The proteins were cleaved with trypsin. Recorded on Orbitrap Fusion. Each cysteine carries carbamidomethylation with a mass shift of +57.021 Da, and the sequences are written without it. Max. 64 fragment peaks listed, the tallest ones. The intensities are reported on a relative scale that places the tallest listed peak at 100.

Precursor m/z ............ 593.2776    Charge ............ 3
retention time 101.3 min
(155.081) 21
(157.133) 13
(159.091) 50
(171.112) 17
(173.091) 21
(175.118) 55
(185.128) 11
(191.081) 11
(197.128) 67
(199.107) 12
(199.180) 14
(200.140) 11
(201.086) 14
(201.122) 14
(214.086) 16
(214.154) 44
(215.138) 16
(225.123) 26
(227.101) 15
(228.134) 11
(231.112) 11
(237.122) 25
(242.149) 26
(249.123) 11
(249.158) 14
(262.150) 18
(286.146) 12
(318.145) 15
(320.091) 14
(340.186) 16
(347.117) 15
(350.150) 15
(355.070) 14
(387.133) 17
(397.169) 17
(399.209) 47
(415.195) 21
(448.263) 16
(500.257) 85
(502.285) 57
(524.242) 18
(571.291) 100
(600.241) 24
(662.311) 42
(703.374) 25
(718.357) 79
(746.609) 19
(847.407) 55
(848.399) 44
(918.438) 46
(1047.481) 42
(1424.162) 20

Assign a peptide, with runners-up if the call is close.
QLGDM(ox)GLEAEFATHSR
P(correct): 0.99
Lower-ranked matches: -

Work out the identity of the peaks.
internal-AT-H2O = 155.081 | internal-LG = 171.112 | internal-AT = 173.091 | y1 = 175.118 | internal-EA = 201.086 | a2 = 214.154 | b2-NH3 = 225.123 | b2 = 242.149 | y2 = 262.150 | y5^2 = 286.146 | internal-M(ox)GL = 318.145 | internal-GDM(ox) = 320.091 | b4-NH3 = 397.169 | y3 = 399.209 | y7-H2O^2 = 415.195 | y4 = 500.257 | y9^2 = 524.242 | y5 = 571.291 | b6-H2O = 600.241 | y6 = 718.357 | y7 = 847.407 | y8 = 918.438 | y9 = 1047.481

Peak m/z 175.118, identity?
The ion observed at m/z 175.118 is y1. It represents the last residue (R), charge 1+.

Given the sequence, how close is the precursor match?
Computed m/z 593.2773, giving +0.5 ppm error.

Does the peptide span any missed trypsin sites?
There are none.